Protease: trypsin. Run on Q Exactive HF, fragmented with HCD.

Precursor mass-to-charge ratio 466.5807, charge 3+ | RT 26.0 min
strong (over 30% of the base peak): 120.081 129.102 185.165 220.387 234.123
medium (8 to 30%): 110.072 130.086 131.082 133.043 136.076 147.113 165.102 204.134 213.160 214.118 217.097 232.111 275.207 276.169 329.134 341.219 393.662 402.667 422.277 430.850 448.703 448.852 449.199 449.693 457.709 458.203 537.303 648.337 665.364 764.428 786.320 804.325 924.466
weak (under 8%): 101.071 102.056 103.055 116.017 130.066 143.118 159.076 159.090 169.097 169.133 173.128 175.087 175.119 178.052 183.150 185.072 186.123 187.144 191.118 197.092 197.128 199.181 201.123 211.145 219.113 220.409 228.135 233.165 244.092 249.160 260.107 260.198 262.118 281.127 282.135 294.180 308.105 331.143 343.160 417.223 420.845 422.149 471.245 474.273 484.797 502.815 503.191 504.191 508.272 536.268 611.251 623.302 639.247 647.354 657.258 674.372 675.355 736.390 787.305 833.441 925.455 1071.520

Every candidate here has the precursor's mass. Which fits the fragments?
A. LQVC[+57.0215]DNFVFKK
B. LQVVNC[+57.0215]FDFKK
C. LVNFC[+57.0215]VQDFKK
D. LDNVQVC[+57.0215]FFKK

C
Matches among the b and y ions: 4 for A, 5 for B, 11 for C and 4 for D.

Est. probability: 99%
Ions assigned: 147.113: y1; 275.207: y2; 422.277: y3; 537.303: y4; 665.364: y5; 764.428: y6; 924.466: y7; 1071.520: y8; 536.268: y8^2; 213.160: b2; 474.273: b4; 129.102: y1-H2O; 130.086: y1-NH3; 647.354: y5-H2O; 648.337: y5-NH3; 185.165: a2; 343.160: internal-VQD; 422.149: internal-NFC[+57.0215]; 503.191: internal-C[+57.0215]VQD; 101.071: immonium Q; 120.081: immonium F; 133.043: immonium C(cam)